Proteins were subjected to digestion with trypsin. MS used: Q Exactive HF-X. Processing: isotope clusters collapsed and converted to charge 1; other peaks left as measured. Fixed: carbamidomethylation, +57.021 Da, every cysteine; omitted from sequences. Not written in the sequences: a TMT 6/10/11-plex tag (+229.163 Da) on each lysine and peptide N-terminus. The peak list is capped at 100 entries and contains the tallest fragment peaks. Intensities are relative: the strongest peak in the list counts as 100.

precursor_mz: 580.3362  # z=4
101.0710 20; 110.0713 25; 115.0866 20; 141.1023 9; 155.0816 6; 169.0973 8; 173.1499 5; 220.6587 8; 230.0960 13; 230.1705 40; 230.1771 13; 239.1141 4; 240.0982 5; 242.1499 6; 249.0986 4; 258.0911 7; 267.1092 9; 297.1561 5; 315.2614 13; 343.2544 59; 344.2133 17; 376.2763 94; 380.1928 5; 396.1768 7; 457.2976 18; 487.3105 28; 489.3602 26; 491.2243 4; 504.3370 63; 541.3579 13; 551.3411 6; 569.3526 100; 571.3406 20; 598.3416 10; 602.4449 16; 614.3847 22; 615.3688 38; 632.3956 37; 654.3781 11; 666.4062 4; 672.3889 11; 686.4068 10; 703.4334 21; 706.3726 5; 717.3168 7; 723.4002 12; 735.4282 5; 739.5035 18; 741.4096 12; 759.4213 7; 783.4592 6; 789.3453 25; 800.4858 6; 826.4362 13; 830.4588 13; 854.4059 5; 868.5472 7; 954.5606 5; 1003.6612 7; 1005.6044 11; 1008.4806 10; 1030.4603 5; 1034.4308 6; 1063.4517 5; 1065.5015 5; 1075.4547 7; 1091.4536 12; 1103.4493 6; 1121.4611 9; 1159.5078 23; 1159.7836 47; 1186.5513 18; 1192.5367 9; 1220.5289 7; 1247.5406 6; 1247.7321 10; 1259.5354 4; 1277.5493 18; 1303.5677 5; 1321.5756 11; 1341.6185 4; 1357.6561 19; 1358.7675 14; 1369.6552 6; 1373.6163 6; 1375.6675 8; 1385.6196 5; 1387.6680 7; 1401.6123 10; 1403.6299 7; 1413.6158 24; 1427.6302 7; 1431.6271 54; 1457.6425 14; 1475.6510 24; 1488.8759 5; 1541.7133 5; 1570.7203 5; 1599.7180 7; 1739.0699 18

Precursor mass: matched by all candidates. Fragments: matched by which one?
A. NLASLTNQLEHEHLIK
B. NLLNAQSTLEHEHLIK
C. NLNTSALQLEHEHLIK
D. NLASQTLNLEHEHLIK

Answer: C
Matched fragment ions of the b and y series: 10 for A, 9 for B, 14 for C and 10 for D.

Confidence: 99%
Assignments: 101.07 immonium Q, 110.07 immonium H, 230.17 whole tag, 344.21 b1, 376.28 y1, 380.19 LEH internal, 457.30 b2, 489.36 y2, 571.34 b3, 602.44 y3, 615.37 y8-H2O++, 654.38 b4-H2O, 672.39 b4, 739.50 y4, 741.41 b5-H2O, 759.42 b5, 830.46 b6, 868.55 y5, 1005.60 y6, 1247.73 y8, 1358.77 y9-NH3, 1488.88 y10